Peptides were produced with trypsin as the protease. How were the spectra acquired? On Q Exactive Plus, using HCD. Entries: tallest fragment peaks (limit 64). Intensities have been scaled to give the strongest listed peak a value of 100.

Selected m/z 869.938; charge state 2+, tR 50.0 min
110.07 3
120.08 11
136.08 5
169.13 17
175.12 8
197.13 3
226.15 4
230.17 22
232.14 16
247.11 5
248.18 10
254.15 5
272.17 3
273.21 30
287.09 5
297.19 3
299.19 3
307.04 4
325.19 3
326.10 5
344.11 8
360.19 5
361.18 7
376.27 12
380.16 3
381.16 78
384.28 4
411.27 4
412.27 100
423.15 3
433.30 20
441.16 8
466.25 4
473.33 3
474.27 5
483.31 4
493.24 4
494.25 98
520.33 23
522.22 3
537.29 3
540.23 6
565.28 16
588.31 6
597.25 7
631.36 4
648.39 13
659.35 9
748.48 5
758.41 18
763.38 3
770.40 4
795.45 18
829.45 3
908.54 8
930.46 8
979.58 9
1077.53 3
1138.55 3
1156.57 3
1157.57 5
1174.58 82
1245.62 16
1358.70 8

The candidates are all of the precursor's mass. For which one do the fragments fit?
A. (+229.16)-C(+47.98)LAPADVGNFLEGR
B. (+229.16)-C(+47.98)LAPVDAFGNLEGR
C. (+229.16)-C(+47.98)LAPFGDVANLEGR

Answer: C
Matches among the b and y ions: 11 for A, 12 for B and 15 for C.

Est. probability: 90%
Ions assigned: 120.08 imm. F; 175.12 y1; 230.17 tag ion; 232.14 y2; 361.18 y3; 381.16 b1; 466.25 a2; 474.27 y4; 494.25 b2; 537.29 a3; 565.28 b3; 588.31 y5; 659.35 y6; 758.41 y7; 930.46 y9; 1077.53 y10; 1156.57 y11-18; 1157.57 y11-18+i; 1174.58 y11; 1245.62 y12; 1358.70 y13